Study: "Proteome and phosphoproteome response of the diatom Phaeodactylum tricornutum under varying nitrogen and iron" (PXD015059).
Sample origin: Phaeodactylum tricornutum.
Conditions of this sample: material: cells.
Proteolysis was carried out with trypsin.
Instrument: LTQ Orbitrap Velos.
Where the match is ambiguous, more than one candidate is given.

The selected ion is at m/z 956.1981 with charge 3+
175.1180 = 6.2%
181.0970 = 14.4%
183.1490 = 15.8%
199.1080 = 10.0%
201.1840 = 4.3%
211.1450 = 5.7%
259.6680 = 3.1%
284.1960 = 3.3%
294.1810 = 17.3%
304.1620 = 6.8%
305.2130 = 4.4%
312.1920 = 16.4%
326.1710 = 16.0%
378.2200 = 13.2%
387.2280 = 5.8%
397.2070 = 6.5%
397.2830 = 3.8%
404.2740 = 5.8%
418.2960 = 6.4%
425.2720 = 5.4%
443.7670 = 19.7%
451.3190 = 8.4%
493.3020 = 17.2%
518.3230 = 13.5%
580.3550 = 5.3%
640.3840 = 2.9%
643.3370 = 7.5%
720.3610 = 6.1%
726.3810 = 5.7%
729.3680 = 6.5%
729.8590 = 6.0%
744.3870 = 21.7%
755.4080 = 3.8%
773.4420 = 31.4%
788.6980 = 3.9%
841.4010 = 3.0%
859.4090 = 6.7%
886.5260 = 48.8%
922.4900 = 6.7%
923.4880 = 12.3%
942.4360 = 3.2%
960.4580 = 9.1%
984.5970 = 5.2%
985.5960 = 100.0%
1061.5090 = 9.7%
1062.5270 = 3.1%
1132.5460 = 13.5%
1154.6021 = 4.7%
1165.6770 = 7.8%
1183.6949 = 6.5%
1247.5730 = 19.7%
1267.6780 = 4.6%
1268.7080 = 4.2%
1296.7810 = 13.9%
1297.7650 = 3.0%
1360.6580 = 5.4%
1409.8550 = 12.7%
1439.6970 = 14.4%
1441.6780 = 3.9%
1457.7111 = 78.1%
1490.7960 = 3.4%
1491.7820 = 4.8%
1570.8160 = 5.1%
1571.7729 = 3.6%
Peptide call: (+304.21)-VNPSALVPTLIPIDATTDTPIEER, probability 0.99
Mods: an iTRAQ 8-plex tag on the N-terminus | Elemental formula: C120[13C]7H212N31[15N]O42 | Monoisotopic mass: 2865.5642 Da | Error: +2.9 ppm | Bonds covered: 18 of 23 | Species: Phaeodactylum tricornutum | Stretches of unproven order: P3-A5, P8-T9, P20-E22
Fragment annotation: {"b_7": 985.5960, "y_13": 1457.7111, "b_6": 886.5260, "b_5": 773.4420, "y_6": 744.3870, "y_11": 1247.5730, "internal PTL-H2O": 294.1810, "internal PTL": 312.1920, "internal PID": 326.1710, "internal IP-CO": 183.1490, "internal PT-H2O": 181.0970, "y_13-H2O": 1439.6970, "b_10": 1296.7810, "y_10": 1132.5460, "b_2": 518.3230, "b_11": 1409.8550, "internal PT": 199.1080, "y_9": 1061.5090, "y_8": 960.4580, "b_9-H2O": 1165.6770, "y_5": 643.3370, "y_2": 304.1620, "y_7": 859.4090, "b_9": 1183.6949, "y_13²⁺": 729.3680, "internal PIDA": 397.2070, "y_1": 175.1180, "y_13-H2O²⁺": 720.3610, "b_1": 404.2740, "internal IP": 211.1450, "y_6-H2O": 726.3810, "internal PTLI": 425.2720, "y_12": 1360.6580, "tag ion": 305.2130, "internal ALV": 284.1960, "y_7-H2O": 841.4010}